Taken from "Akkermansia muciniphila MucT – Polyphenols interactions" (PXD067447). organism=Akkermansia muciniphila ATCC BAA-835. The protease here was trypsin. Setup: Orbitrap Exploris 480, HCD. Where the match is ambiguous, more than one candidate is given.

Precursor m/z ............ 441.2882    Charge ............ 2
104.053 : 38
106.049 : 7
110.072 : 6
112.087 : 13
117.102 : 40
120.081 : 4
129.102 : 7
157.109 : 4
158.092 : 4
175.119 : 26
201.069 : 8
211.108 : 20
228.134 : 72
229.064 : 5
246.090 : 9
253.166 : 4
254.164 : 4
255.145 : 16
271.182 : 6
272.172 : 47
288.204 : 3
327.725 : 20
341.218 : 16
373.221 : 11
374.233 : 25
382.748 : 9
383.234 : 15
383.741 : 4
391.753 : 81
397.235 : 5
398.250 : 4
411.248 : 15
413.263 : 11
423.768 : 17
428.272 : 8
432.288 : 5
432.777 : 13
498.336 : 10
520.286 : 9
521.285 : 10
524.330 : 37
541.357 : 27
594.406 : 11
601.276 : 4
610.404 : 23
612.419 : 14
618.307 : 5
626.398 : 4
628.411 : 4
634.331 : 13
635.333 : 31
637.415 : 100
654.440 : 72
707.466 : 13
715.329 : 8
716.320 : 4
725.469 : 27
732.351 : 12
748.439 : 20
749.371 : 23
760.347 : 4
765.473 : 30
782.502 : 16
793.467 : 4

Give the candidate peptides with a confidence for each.
VQLLRPR, probability 99%

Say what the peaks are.
112.087 imm(R-NH3) | 157.109 y(1)-H2O | 158.092 y(1)-NH3 | 175.119 y(1) | 211.108 b(2)-NH3 | 228.134 b(2) | 255.145 y(2)-NH3 | 271.182 y(4)^2+ | 272.172 y(2) | 327.725 y(5)^2+ | 341.218 b(3) | 391.753 y(6)^2+ | 411.248 y(3)-NH3 | 428.272 y(3) | 432.777 parent-NH3^2+ | 524.330 y(4)-NH3 | 541.357 y(4) | 610.404 b(5) | 637.415 y(5)-NH3 | 654.440 y(5) | 765.473 y(6)-NH3 | 782.502 y(6)

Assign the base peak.
It is y(5)-NH3 at m/z 637.415: the last 5 residues (LLRPR), charge 1+ after loss of ammonia.

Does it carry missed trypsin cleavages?
Zero.

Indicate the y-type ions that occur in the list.
y1, y2, y3, y4, y5 and y6.